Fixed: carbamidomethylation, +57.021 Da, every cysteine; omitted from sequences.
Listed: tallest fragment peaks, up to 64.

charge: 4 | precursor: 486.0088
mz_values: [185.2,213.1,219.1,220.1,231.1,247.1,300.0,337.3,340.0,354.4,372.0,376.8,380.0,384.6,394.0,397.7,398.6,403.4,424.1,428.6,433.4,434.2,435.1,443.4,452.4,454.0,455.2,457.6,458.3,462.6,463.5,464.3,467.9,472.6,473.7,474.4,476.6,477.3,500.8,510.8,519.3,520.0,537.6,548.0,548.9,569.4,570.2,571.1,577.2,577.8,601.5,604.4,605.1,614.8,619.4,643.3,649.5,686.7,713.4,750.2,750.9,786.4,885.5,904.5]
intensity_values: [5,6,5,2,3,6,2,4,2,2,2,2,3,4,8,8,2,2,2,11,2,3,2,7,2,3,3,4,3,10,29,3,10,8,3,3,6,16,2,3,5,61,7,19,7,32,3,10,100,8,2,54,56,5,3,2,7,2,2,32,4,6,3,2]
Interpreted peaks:
185.2	a2
213.1	b2
462.6	y12+++
463.5	y8++
520.0	y9++
569.4	y10++
571.1	y16-H2O+++
577.2	y16+++
649.5	y11++
750.2	y14++
786.4	b8-H2O
Top hit: VLTEGGSCVLMSHLGRPK [almost certain, 99%]
Elemental formula: C82H141N25O25S2 | Intensity explained: 47% | Bonds covered: 7 of 17 | Order not fixed by the main ion series: V1-L2, T3-E4, M11-K18

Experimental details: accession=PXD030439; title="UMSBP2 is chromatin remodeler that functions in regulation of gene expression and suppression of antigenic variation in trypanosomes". The material is from Trypanosoma brucei. Conditions of this sample: material: cell lysate; treatment: affinity pull-down with TbUMSBP2 bait; extract: high-salt eluate, SDS-PAGE gel band, tryptic digest. Proteins were subjected to digestion with trypsin. The instrument in this experiment was LTQ Orbitrap; ions were fragmented by CID. Expect fragment mass errors of up to 0.5 m/z.